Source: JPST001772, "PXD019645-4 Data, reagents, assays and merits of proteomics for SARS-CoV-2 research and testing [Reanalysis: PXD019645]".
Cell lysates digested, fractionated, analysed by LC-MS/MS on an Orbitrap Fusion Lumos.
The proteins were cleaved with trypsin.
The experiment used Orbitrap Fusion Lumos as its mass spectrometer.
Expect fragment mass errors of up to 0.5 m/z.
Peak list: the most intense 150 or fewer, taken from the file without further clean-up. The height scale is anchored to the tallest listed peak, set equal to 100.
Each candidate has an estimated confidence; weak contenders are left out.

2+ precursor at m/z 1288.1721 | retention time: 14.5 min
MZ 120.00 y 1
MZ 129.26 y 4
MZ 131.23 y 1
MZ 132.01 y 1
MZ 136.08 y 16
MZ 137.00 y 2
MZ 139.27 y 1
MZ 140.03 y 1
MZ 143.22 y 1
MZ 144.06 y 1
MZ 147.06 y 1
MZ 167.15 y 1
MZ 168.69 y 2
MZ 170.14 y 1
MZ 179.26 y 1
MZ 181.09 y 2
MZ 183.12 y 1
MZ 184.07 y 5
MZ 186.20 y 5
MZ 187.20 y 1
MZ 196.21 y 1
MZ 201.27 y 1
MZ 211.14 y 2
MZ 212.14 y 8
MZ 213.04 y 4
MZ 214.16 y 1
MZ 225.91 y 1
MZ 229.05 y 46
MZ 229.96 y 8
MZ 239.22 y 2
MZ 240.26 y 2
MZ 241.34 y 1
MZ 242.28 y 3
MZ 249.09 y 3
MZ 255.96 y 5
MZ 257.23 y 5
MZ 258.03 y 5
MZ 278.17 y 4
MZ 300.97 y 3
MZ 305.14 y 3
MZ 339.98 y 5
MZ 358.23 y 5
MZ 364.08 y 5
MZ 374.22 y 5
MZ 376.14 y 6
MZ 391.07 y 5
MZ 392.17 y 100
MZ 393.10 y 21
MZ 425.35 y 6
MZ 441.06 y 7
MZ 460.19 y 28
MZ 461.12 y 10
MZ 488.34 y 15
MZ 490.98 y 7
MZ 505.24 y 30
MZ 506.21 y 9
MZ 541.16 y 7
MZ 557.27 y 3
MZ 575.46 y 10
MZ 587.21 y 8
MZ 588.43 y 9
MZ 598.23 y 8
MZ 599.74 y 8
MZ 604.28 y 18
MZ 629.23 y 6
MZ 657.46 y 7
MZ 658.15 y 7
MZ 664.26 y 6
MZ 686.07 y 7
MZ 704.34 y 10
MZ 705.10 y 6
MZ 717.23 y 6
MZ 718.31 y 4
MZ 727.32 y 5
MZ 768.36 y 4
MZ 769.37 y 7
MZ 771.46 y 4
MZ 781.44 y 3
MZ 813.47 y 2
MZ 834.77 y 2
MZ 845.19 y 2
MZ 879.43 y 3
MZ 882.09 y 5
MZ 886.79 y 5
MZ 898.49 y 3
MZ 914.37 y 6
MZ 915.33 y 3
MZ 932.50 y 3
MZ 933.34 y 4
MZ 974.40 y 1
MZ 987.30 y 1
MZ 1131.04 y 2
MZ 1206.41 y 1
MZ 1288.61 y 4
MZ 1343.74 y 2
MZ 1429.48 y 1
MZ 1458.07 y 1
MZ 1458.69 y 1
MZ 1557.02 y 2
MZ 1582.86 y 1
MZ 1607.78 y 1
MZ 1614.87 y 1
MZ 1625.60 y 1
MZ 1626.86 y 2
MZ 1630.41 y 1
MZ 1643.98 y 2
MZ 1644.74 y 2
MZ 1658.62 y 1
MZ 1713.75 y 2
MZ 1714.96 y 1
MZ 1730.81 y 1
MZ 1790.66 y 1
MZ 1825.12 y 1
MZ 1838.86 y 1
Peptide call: NNYIVLQSSVNGLIQEVEDGKQK, almost certain
PTMs: none
Chemical formula: C111H183N31O39
Monoisotopic mass: 2574.3289 Da
Error: +0.3 ppm
Share of listed intensity explained: 55%
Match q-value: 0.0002
Measured neutral mass: 2574.330 Da
Residues whose order the peaks leave open: L6-N11, G12-V17, G20-Q22
Peak labels: 147.06 y1, 460.19 y4, 575.46 y5, 704.34 y6, 1343.74 y12, 229.05 b2, 392.17 b3, 505.24 b4, 604.28 b5, 257.23 y2-H2O, 557.27 y5-H2O, 211.14 b2-H2O, 212.14 b2-NH3, 374.22 b3-H2O, 488.34 b4-NH3, 587.21 b5-NH3, 364.08 a3, 136.08 imm Y, 393.10 b3 isotope, 461.12 y4 isotope, 506.21 b4 isotope